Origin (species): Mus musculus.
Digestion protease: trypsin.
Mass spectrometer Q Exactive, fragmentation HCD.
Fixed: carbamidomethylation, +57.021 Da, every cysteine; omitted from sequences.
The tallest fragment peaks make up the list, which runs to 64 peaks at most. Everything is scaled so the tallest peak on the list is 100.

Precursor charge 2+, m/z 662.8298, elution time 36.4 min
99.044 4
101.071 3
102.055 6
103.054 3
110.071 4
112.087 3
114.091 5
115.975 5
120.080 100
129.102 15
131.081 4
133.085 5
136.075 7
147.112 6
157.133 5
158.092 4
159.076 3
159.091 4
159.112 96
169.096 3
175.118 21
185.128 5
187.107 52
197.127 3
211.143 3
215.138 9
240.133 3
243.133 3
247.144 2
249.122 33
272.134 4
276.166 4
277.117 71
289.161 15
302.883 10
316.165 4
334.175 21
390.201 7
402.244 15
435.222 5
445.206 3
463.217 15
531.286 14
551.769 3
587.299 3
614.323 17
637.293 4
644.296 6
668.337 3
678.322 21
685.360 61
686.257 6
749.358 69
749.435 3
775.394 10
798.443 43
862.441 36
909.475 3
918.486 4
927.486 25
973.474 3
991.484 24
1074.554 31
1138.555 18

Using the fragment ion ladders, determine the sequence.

Precursor record: m/z 662.8298 | charge 2+ | neutral mass 1323.645 Da.

y ladder from the C-terminus, baseline water + proton = 19.018:
y1 175.118: +156.100 = R
y2 289.161: +114.043 = N
y3 402.244: +113.083 = L/I
y4 531.286: +129.042 = E
y5 678.322: +147.036 = M(+15.99)
y6 749.358: +71.036 = A
y7 862.441: +113.083 = L/I
y8 991.484: +129.043 = E
y9 1138.555: +147.071 = F
Beyond the last y ion, up to the whole peptide (MH+): 186.10 = a gap that could be W, or S + V

The b ladder begins at 1.007 (a proton) and is read from the N-terminus:
b2 187.107: +186.100 = a gap that could be S + V
b3 334.175: +147.068 = F
b4 463.217: +129.042 = E

Together the steps give [186.100 Da]FELAM(ox)ELNR, with each open stretch written as its mass. L stands for leucine or isoleucine, which have the same mass.

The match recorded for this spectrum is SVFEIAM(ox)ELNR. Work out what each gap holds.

186.100: SV, 186.100 by calculation
Peptide mass: 1323.649 Da (calculated).

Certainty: very strong, 99%
Ion assignments: 102.055: imm. E; 112.087: imm. R-17; 120.080: imm. F; 157.133: internal IA-28; 158.092: y1-17; 159.112: a2; 169.096: b2-18; 175.118: y1; 185.128: internal IA; 187.107: b2; 215.138: internal EI-28; 243.133: internal EI; 247.144: internal VF; 249.122: internal FE-28; 272.134: y2-17; 277.117: internal FE; 289.161: y2; 316.165: b3-18; 334.175: b3; 390.201: internal FEI; 402.244: y3; 435.222: a4; 445.206: b4-18; 463.217: b4; 531.286: y4; 614.323: y5-64; 678.322: y5; 685.360: y6-64; 749.358: y6; 798.443: y7-64; 862.441: y7; 927.486: y8-64; 973.474: y8-18; 991.484: y8; 1074.554: y9-64; 1138.555: y9